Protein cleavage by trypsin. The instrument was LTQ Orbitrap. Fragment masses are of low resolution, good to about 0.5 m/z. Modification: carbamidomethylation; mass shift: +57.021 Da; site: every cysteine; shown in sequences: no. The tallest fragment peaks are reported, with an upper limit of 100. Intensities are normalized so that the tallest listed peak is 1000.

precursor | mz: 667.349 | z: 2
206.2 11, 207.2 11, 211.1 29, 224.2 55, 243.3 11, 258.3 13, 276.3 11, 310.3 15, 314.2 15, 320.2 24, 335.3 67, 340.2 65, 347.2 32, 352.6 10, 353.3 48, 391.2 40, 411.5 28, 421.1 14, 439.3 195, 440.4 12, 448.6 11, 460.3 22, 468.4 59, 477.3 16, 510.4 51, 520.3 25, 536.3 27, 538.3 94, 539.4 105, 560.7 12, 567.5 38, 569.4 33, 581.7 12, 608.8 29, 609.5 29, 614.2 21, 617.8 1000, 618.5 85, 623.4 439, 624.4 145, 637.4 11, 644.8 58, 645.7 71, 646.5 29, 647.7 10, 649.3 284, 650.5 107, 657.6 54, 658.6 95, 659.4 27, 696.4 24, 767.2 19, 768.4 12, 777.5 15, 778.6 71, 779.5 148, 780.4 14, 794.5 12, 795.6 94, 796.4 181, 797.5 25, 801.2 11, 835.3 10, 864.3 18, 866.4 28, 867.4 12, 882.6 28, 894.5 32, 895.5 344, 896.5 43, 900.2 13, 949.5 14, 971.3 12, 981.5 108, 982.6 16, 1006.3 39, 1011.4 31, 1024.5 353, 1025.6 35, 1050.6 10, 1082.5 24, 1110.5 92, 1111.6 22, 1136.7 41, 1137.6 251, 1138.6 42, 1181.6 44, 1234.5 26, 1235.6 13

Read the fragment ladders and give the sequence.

The precursor appears at m/z 667.349 with charge 2+; its neutral mass is 1332.683 Da.

y ladder from the C-terminus, baseline water + proton = 19.018:
y 224.2: +205.2 = an unresolved gap
y 353.3: +129.1 = E
y 468.4: +115.1 = D
y 539.4: +71.0 = A
y 796.4: +257.0 = a gap that fits A + W, or C(+57.02) + P, or E + K/Q, or R + T (order open)
y 895.5: +99.1 = V
y 1024.5: +129.0 = E
y 1137.6: +113.1 = L/I
y 1234.5: +96.9 = P
MH+ exceeds the last y ion by 99.2, corresponding to V

b ladder, starting at 1.007 for a proton, read from the N-terminus:
b 439.3: +438.3 = an unresolved gap
b 538.3: +99.0 = V
b 795.6: +257.3 = a gap that fits A + W, or C(+57.02) + P, or E + K/Q, or R + T (order open)
b 866.4: +70.8 = A
b 981.5: +115.1 = D
b 1110.5: +129.0 = E
b 1181.6: +71.1 = A
Whole peptide (MH+, less water) minus the last b ion: 134.1 = an unresolved gap

These steps get as far as VPLEV(257.3 Da)ADEA(134.1 Da), leaving the gaps open. Mass does not tell L from I, so L stands for either.

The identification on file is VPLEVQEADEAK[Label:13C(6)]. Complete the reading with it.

257.3 Da is QE, whose residues add up to 257.101.
134.1 Da is K[Label:13C(6)], whose residues add up to 134.115.
Its calculated mass is 1332.687 Da, and the precursor gives 1332.683.

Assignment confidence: 99%
Explained peaks: 617.8 (y11++) | 1024.5 (y9) | 895.5 (y8) | 649.3 (b6-NH3) | 1137.6 (y10) | 439.3 (b4) | 796.4 (y7) | 779.5 (y7-NH3) | 981.5 (b9) | 650.5 (b6-NH3 M+1) | 539.4 (y5) | 658.6 (prec-H2O++) | 795.6 (b7) | 538.3 (b5) | 1110.5 (b10) | 468.4 (y4) | 224.2 (y2) | 510.4 (a5) | 353.3 (y3) | 1181.6 (b11) | 896.5 (y8 M+1) | 1138.6 (y10 M+1) | 1025.6 (y9 M+1) | 569.4 (y10++) | 866.4 (b8) | 1234.5 (y11) | 520.3 (b5-H2O) | 797.5 (y7 M+1) | 1111.6 (b10 M+1) | 982.6 (b9 M+1) | 780.4 (y7-NH3 M+1) | 1235.6 (y11 M+1) | 440.4 (b4 M+1) | 867.4 (b8 M+1)